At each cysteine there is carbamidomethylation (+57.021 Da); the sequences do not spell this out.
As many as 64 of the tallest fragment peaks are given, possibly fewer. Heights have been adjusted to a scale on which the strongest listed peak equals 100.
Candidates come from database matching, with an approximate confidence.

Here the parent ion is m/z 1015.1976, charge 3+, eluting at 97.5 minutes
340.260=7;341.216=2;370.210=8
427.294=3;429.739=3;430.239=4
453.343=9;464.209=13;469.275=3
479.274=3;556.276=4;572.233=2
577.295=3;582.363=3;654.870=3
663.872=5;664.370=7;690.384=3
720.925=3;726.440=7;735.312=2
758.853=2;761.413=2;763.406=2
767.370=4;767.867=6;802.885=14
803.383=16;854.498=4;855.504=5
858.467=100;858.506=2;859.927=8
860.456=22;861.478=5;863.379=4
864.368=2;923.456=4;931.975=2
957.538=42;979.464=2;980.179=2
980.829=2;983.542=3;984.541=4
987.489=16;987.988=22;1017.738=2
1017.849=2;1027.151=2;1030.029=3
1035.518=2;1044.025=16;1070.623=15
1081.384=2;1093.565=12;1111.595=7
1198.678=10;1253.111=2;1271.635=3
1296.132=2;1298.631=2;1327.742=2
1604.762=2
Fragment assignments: none
Suggested sequence: none found

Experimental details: Organism of origin: Adineta vaga. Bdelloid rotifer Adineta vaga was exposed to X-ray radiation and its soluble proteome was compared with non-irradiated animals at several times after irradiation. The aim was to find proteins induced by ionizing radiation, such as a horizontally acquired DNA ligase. The sample: material: whole animal soluble protein extract. Enzyme used for proteolysis: trypsin. Mass spectrometer used: timsTOF Pro.